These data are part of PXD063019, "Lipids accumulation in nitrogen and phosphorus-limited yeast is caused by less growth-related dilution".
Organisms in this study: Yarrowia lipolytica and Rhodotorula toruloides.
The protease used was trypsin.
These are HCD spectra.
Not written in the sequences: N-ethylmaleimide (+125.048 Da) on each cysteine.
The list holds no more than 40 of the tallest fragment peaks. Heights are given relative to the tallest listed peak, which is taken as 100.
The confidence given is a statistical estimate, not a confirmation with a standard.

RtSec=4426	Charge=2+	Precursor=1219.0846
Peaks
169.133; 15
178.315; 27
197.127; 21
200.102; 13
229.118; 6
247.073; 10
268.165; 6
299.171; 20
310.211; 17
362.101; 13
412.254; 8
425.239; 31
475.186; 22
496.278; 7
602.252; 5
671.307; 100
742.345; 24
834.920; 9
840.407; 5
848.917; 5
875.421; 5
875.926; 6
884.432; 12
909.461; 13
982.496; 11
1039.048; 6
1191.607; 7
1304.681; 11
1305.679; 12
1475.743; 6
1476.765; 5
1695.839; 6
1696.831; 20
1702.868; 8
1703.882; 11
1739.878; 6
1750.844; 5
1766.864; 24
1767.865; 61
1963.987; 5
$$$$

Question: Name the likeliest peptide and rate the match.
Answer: {"AQVIVM[Oxidation]NHPGQIGNGYAPVLDC": "very likely", "AQVIVMNH[Oxidation]PGQIGNGYAPVLDC": "long shot"}

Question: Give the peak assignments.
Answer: 169.133: int(PV-CO) | 197.127: int(PV) | 200.102: b2 | 229.118: int(LD) | 247.073: y1 | 268.165: int(APV) | 299.171: b3 | 310.211: int(PVL) | 362.101: y2 | 412.254: b4 | 425.239: int(PVLD) | 475.186: y3 | 671.307: y5 | 742.345: y6 | 875.421: b17-NH3++ | 875.926: b17-NH3++ M+1 | 909.461: b8 | 1191.607: b11 | 1304.681: b12 | 1305.679: b12 M+1 | 1475.743: b14 | 1695.839: b16 | 1702.868: b17-CH4SO | 1703.882: b17-CH4SO M+1 | 1766.864: b17

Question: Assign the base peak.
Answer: It is y5 at m/z 671.307: the last 5 residues (PVLDC), charge 1+.